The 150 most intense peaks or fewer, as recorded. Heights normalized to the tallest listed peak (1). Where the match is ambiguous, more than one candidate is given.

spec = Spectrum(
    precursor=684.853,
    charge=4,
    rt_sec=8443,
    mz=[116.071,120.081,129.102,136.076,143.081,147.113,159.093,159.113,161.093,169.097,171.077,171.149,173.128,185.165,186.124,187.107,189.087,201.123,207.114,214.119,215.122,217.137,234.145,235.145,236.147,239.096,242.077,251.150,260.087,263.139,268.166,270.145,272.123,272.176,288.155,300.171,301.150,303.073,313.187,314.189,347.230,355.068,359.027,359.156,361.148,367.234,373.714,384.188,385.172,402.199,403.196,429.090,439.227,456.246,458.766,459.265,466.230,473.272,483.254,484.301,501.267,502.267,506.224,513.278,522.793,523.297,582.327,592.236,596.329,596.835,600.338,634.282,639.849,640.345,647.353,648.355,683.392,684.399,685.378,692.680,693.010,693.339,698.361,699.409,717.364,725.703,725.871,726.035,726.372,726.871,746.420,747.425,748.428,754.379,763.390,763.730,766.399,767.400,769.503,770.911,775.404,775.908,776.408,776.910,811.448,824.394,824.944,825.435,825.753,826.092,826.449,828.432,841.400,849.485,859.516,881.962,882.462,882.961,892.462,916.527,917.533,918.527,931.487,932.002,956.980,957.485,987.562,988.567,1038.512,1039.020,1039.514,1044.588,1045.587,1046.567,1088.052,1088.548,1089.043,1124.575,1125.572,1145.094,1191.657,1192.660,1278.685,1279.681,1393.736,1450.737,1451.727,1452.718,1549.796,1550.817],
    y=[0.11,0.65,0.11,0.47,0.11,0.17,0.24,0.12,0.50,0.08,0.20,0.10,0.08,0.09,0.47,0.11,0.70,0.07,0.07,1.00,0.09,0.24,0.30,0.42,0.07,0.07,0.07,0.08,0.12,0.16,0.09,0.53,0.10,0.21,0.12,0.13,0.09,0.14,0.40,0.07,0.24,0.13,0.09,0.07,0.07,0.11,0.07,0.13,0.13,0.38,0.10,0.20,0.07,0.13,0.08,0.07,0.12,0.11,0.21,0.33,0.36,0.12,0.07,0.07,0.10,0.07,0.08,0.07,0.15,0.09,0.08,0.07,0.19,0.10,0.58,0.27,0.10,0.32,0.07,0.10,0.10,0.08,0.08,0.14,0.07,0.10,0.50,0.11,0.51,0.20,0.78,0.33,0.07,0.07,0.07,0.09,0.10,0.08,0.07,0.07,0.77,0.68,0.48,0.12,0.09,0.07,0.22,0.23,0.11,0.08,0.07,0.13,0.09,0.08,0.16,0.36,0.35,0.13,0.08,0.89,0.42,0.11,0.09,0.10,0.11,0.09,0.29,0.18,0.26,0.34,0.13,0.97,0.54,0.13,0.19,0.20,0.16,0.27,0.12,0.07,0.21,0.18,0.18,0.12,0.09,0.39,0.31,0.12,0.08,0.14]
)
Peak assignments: 699.409 [y6]; 770.911 [y13^2+]; 828.432 [y14^2+]; 892.462 [y15^2+]; 956.980 [y16^2+]; 1038.512 [y17^2+]; 692.680 [y17^3+]; 1088.052 [y18^2+]; 725.703 [y18^3+]; 763.390 [y19^3+]; 825.435 [y20^3+]; 263.139 [b2]; 1124.575 [b18^2+]; 235.145 [a2]; 136.076 [imm. Y]; 159.093 [imm. W]; 236.147 [a2 iso1]; 693.010 [y17^3+ iso1]; 693.339 [y17^3+ iso2]; 726.035 [y18^3+ iso1]; 763.730 [y19^3+ iso1]; 957.485 [y16^2+ iso1]; 1039.020 [y17^2+ iso1]; 1039.514 [y17^2+ iso2]; 1088.548 [y18^2+ iso1]; 1089.043 [y18^2+ iso2]
Rank 1: YVWLVYEQDRPLKCDEPILSNR, probability 85% or something else, probability 15%
Molecular formula: C124H190N32O36S; Monoisotopic mass: 2735.3741 Da; Intensity explained: 15%; Bond coverage: 10 of 21; Order not fixed by the main ion series: Y1-V2, R10-E16, P17-I18, L19-R22

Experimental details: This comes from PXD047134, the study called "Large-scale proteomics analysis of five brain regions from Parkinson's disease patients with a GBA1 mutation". Source organism: Homo sapiens. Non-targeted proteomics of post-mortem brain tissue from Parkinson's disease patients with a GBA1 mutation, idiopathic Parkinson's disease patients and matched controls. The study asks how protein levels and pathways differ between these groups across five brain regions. Sample conditions: material: brain tissue; clinical group: idiopathic Parkinson's disease. enzyme=trypsin. Measured on Q Exactive HF (HCD).